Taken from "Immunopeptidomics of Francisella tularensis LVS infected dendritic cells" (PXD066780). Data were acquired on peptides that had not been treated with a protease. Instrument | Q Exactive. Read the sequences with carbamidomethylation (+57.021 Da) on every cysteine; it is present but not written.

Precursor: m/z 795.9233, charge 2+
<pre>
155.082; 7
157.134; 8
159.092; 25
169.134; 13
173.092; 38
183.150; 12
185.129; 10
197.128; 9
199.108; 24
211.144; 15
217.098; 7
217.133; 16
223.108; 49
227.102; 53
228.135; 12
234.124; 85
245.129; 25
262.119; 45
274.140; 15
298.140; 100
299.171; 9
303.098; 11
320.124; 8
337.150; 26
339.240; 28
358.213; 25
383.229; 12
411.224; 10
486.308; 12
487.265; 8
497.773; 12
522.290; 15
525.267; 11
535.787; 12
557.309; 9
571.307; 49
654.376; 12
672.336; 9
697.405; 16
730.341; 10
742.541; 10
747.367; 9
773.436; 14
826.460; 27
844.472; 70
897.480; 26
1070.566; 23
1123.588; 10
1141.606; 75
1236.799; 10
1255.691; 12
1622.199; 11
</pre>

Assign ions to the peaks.
int. APE at 298.140; int. NF-28 at 234.124; b10 at 1141.606; b7 at 844.472; int. PE at 227.102; y2 at 223.108; b10^2 at 571.307; int. NF at 262.119; int. TA at 173.092; int. PIK at 339.240; b7-18 at 826.460; y3 at 337.150; Imm-W at 159.092; b3 at 358.213; b2 at 245.129; int. PE-28 at 199.108; b9 at 1070.566; a2 at 217.133; int. PIKWTA at 697.405; int. PI at 211.144; b6 at 773.436; b9^2 at 535.787; b4 at 486.308; b5-18 at 654.376; int. IN at 228.135; int. PI-28 at 183.150; int. PEAIN at 525.267; int. PEAI at 411.224; y7-17 at 730.341; b10-18 at 1123.588; int. AI at 185.129; y7 at 747.367; int. PEAINF at 672.336; int. AIN at 299.171; y3-17 at 320.124; int. KWTA at 487.265; int. AI-28 at 157.134; int. TA-18 at 155.082

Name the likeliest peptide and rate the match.
FPIKWTAPEAINFG
Confidence: 99%
Alternatives: none

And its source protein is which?
Tyrosine-protein kinase HCK (Hck, P08103, Mus musculus), residues 417 to 430 (shared; other genes: 1).

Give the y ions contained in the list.
y2, y3 and y7.

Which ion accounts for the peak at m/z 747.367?
m/z 747.367 corresponds to y7, i.e. the last 7 residues (PEAINFG), charge 1+.

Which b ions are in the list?
b2, b3, b4, b6, b7, b9 and b10.